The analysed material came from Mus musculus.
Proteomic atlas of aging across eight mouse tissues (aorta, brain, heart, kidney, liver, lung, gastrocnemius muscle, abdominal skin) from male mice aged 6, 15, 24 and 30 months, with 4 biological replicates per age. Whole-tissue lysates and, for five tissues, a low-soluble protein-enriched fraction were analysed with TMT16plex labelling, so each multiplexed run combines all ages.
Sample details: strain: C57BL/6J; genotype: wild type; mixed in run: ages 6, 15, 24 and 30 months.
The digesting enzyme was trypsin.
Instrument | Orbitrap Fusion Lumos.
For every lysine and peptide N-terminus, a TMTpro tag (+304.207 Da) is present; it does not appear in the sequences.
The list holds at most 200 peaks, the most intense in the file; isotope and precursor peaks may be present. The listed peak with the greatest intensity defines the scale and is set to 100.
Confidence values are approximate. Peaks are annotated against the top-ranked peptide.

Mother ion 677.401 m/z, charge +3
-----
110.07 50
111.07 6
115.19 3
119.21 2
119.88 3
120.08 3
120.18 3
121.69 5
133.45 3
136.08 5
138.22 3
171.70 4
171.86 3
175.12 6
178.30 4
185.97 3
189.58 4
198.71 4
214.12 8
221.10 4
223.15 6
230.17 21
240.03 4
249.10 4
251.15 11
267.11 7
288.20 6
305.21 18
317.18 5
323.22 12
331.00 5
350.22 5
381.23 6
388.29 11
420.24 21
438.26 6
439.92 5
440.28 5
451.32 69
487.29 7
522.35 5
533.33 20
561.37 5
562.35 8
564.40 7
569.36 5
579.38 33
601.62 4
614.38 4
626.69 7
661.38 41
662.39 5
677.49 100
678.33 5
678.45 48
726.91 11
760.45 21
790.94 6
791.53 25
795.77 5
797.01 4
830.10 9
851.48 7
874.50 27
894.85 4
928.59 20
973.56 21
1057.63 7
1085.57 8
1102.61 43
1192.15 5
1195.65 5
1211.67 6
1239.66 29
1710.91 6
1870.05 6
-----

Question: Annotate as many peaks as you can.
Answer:
y1 451.32
y2 579.38
y4 791.53
y5 928.59
y6 1057.63
b1 420.24
b2 533.33
b3 661.38
b4 760.45
b5 874.50
b6 973.56
b7 1102.61
b8 1239.66
y2-H2O 561.37
y2-NH3 562.35
b7-NH3 1085.57
a8 1211.67
int VN 214.12
int HL-CO 223.15
int EH-H2O 249.10
int HL 251.15
int EH 267.11
int HLV 350.22
imm H 110.07
intact tag 305.21
b3 13C 662.39

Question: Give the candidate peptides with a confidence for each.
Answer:
1. DLQVNVEHLVQK	99%